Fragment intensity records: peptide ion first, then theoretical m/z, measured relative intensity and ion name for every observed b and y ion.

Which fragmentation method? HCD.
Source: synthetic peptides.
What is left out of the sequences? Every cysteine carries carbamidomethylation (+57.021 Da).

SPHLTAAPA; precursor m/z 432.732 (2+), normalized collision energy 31
187.108 100 y2
258.145 2 y3
322.151 9 b3
435.235 5 b4
536.283 3 b5
607.320 5 b6
678.357 13 b7

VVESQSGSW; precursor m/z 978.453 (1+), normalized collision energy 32
199.144 100 b2
205.097 29 y1
292.129 27 y2
328.187 53 b3
415.219 30 b4
436.183 19 y4
543.277 15 b5
564.241 10 y5
630.309 12 b6
651.273 11 y6

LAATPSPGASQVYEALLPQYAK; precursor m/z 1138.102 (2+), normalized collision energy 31
147.113 4 y1
185.128 24 b2
218.150 5 y2
256.166 20 b3
357.213 15 b4
381.213 15 y3
454.266 1 b5
509.272 3 y4
541.298 5 b6
606.325 100 y5
719.409 18 y6
766.409 2 b9
832.493 5 y7
867.957 28 y16++
903.530 6 y8
911.473 2 y17++
959.999 12 y18++
981.500 1 b11
1010.523 3 y19++
1032.572 7 y9
1080.568 1 b12
1195.636 13 y10
1294.704 6 y11
1422.763 3 y12
1509.795 5 y13
1580.832 1 y14
1637.853 1 y15
1734.906 8 y16
1821.938 2 y17
1918.991 6 y18

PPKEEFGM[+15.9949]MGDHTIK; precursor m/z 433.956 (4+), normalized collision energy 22
147.113 13 y1
249.655 9 y4++
260.197 4 y2
291.150 3 b5++
323.208 3 b3
335.680 3 y6++
361.245 8 y3
364.684 8 b6++
384.844 2 y10+++
393.195 5 b7++
401.200 2 y7++
458.194 9 b12+++
466.713 10 b8++
491.876 13 b13+++
498.303 3 y4
503.228 18 y9++
513.571 4 y13+++
529.571 9 b14+++
545.922 100 y14+++
576.762 12 y10++
613.330 3 y5
618.257 4 b11++
670.352 8 y6
737.310 4 b13++
769.853 3 y13++
801.392 9 y7

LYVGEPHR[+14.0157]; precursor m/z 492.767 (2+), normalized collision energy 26
189.135 6 y1
277.155 60 b2
305.159 4 y5++
354.693 24 y6++
376.223 5 b3
423.246 35 y3
433.245 2 b4
436.225 13 y7++
552.289 7 y4
562.287 2 b5
609.310 83 y5
708.379 100 y6
871.442 11 y7

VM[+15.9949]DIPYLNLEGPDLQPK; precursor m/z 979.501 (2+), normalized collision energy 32
147.113 1 y1
244.166 17 y2
247.111 31 b2
362.138 100 b3
372.224 3 y3
475.222 15 b4
485.308 6 y4
572.275 1 b5
697.388 7 y6
735.338 4 b6
742.393 4 y13++
754.409 24 y7
848.422 1 b7
883.452 9 y8
996.536 7 y9
1110.579 12 y10
1223.663 8 y11
1386.726 3 y12
1483.779 55 y13
1711.890 2 y15

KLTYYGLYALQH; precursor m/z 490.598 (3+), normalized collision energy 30
156.077 82 y1
234.632 4 y4++
242.186 4 b2
284.135 27 y2
316.164 29 y5++
335.184 4 b5++
343.234 4 b3
397.219 57 y3
468.257 100 y4
506.297 33 b4
631.320 88 y5
669.361 6 b5
726.382 88 b6
744.404 6 y6
801.425 10 y7
839.466 61 b7
1002.529 6 b8